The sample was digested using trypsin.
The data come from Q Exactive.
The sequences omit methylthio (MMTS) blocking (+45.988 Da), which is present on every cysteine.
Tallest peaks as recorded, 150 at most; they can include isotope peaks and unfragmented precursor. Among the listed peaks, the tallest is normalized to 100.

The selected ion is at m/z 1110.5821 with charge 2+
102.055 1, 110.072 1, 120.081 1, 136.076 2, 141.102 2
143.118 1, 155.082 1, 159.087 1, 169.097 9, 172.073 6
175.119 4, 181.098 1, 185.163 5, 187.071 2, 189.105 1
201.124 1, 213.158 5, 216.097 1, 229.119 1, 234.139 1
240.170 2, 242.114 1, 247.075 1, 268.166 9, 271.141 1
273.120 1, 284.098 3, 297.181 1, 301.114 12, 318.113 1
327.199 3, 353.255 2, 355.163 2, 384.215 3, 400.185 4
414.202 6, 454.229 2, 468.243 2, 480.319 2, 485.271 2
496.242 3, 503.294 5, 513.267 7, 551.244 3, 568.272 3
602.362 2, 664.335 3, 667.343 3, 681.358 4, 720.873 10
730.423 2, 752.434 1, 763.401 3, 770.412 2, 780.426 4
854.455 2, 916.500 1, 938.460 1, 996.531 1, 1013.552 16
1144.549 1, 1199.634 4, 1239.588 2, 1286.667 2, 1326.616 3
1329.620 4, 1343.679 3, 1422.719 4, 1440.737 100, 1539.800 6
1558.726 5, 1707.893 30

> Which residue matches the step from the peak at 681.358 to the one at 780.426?
That is a gap of 99.068, so it matches valine (V) (residue mass 99.068).

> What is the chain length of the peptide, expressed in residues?
Length: 20 residues.

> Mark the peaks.
m/z 175.119: y1 +R
m/z 503.294: y4 +SLQ
m/z 602.362: y5 +V
m/z 730.423: y6 +Q
m/z 916.500: y7 +W
m/z 1013.552: y8 +P
m/z 1199.634: y9 +W
m/z 1286.667: y10 +S
m/z 1343.679: y11 +G
m/z 1440.737: y12 +P
m/z 720.873: y12(2+)
m/z 1539.800: y13 +V
m/z 770.412: y13(2+)
m/z 1707.893: y15 +PA
m/z 854.455: y15(2+)
m/z 213.158: b2 +IV
m/z 327.199: b3 +N
m/z 513.267: b5 +GE
m/z 681.358: b7 +PA
m/z 780.426: b8 +V
m/z 996.531: y8-17
m/z 1422.719: y12-18
m/z 496.242: b5-17
m/z 664.335: b7-17
m/z 763.401: b8-17
m/z 185.163: a2
m/z 485.271: a5
m/z 752.434: a8
m/z 141.102: int PA-28
m/z 155.082: int PG
m/z 169.097: int PA
m/z 172.073: int NG
m/z 187.071: int GE
m/z 201.124: int SL
m/z 242.114: int PGS
m/z 268.166: int PAV
m/z 271.141: int VNG
m/z 301.114: int NGE
m/z 355.163: int GEPA
m/z 400.185: int VNGE
m/z 102.055: E immonium

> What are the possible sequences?
IVNGEPAVPGSWPWQVSLQR
Probability correct: 99%

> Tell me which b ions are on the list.
b2, b3, b5, b7 and b8.